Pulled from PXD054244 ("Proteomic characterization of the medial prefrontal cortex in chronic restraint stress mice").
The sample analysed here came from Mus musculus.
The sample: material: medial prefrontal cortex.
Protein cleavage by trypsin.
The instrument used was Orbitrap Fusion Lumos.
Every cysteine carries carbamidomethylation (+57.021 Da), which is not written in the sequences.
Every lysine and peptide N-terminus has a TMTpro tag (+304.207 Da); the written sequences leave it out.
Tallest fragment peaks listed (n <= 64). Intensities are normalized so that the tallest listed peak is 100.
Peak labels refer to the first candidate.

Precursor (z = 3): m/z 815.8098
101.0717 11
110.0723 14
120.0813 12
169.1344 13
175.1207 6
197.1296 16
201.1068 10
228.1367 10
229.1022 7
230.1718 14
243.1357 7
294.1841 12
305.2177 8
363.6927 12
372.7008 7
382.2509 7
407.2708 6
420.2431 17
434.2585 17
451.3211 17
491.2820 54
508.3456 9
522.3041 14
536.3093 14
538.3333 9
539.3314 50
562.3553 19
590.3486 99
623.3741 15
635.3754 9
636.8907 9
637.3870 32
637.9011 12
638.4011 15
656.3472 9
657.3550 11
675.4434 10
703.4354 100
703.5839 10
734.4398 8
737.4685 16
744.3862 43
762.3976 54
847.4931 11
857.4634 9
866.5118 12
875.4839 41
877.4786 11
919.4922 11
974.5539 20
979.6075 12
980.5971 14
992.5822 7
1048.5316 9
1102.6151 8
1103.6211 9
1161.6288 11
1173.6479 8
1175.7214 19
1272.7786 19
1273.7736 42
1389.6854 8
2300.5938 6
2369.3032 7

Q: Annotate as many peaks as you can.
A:
  175.12 y(1) +R
  539.33 y(5)
  638.40 y(6) +V
  737.47 y(7) +V
  866.51 y(8) +E
  979.61 y(9) +L
  1175.72 y(11) +PV
  1272.78 y(12) +P
  636.89 y(12)++
  434.26 b(1) +E
  491.28 b(2) +G
  762.40 b(5) +PSS
  875.48 b(6) +I
  974.55 b(7) +V
  1102.62 b(8) +Q
  1173.65 b(9) +A
  522.30 y(5)-NH3
  657.36 b(4)-H2O
  744.39 b(5)-H2O
  857.46 b(6)-H2O
  847.49 a(6)
  294.18 internal-PPV
  407.27 internal-PPVL
  536.31 internal-PPVLE
  635.38 internal-PPVLEV
  101.07 imm. Q
  305.22 tag ion
  1103.62 b(8) isotope

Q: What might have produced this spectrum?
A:
* EGPSSIVQAPPVLEVVPPLGR (firm, 99%)

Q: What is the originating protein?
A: Cdc42 effector protein 4 (Cdc42ep4, Q9JM96), residues 236 to 256.